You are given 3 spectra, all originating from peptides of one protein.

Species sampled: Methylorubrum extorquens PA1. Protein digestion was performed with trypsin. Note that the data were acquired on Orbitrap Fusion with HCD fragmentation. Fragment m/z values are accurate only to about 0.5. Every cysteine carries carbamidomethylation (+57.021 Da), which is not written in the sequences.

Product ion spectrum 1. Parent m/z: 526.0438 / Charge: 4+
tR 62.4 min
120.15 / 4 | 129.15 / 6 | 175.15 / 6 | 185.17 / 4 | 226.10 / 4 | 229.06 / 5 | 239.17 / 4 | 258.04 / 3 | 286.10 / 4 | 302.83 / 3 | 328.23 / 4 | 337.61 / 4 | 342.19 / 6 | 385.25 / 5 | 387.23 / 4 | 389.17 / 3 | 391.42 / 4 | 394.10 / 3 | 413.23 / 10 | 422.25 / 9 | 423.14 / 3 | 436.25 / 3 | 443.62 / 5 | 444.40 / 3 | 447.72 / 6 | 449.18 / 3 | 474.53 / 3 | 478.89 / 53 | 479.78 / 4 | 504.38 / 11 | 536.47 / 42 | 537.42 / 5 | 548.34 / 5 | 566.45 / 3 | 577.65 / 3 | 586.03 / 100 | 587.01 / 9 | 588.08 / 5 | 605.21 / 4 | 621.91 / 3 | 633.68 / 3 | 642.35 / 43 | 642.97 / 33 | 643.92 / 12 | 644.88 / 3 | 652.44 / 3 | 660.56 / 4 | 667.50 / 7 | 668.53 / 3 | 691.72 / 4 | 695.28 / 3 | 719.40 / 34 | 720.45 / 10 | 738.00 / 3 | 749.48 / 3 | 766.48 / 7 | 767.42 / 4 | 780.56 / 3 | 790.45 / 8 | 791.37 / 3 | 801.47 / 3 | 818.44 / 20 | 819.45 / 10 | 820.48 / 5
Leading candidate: RVEYGNVIVDLGRGEGIVR
Confidence: firm
Peak identities: y_1 at 175.15; y_3 at 387.23; y_8(2+) at 422.25; y_9(2+) at 478.89; y_10(2+) at 536.47; y_11(2+) at 586.03; y_12(2+) at 642.35; b_3 at 385.25; b_4 at 548.34; b_5 at 605.21; b_6 at 719.40; b_7 at 818.44; a_7 at 790.45; b_6 iso1 at 720.45; b_7 iso1 at 819.45

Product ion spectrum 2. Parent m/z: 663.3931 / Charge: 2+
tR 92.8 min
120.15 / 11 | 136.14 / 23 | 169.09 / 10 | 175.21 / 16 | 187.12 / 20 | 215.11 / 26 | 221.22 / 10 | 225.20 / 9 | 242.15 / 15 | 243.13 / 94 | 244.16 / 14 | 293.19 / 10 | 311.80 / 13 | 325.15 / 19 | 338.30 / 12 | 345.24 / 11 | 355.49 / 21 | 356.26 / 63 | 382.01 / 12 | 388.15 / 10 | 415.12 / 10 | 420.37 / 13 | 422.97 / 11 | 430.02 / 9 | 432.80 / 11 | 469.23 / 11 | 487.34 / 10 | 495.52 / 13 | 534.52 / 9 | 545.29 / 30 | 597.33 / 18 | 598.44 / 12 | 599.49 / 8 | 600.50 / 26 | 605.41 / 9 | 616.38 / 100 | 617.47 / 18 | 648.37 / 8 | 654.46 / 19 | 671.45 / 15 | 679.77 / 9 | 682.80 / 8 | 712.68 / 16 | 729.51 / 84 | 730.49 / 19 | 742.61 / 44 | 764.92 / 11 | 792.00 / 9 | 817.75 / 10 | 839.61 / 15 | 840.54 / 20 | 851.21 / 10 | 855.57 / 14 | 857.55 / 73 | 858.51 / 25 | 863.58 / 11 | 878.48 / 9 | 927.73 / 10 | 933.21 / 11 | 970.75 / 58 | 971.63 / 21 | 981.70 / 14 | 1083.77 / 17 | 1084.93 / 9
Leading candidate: LELLQIAEAVAR
Confidence: firm
Peak identities: y_1 at 175.21; y_3 at 345.24; y_5 at 545.29; y_6 at 616.38; y_7 at 729.51; y_8 at 857.55; y_9 at 970.75; y_10 at 1083.77; b_2 at 243.13; b_3 at 356.26; b_4 at 469.23; b_5 at 597.33; b_9 at 981.70; y_8-NH3 at 840.54; b_2-H2O at 225.20; b_3-H2O at 338.30; a_2 at 215.11; precursor-H2O(2+) at 654.46; y_6 iso1 at 617.47; y_7 iso1 at 730.49; y_8 iso1 at 858.51; y_9 iso1 at 971.63; y_10 iso1 at 1084.93

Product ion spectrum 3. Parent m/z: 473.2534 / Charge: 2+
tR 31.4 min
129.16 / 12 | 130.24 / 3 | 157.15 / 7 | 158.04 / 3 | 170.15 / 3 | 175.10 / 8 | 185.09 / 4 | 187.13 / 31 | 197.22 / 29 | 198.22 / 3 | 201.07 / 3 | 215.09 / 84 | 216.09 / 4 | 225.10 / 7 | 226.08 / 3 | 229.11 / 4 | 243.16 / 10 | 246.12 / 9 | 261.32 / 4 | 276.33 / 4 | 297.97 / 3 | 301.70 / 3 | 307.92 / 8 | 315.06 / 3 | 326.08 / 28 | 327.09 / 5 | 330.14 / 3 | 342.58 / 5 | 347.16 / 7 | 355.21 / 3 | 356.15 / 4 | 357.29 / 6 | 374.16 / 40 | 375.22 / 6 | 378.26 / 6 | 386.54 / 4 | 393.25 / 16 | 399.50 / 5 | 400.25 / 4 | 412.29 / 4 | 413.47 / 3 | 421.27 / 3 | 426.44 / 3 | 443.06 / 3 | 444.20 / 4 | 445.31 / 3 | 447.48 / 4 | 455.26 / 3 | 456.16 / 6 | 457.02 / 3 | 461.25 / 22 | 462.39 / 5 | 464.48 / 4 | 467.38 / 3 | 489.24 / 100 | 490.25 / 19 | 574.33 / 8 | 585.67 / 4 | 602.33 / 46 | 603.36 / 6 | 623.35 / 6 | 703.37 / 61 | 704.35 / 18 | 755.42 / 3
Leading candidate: EITLDQAR
Confidence: firm
Peak identities: y_1 at 175.10; y_2 at 246.12; y_3 at 374.16; y_4 at 489.24; y_5 at 602.33; y_6 at 703.37; b_2 at 243.16; y_1-H2O at 157.15; y_2-NH3 at 229.11; b_2-H2O at 225.10; b_3-H2O at 326.08; a_2 at 215.09; y_3 iso1 at 375.22; y_4 iso1 at 490.25; y_5 iso1 at 603.36; y_6 iso1 at 704.35

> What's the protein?
Transcription termination/antitermination protein NusA (nusA, A0A2N9AQV6).

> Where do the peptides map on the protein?
LELLQIAEAVAR (9-20), EITLDQAR (80-87), RVEYGNVIVDLGRGEGIVR (150-168).

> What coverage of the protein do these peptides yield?
Coverage 7% (39/545 residues).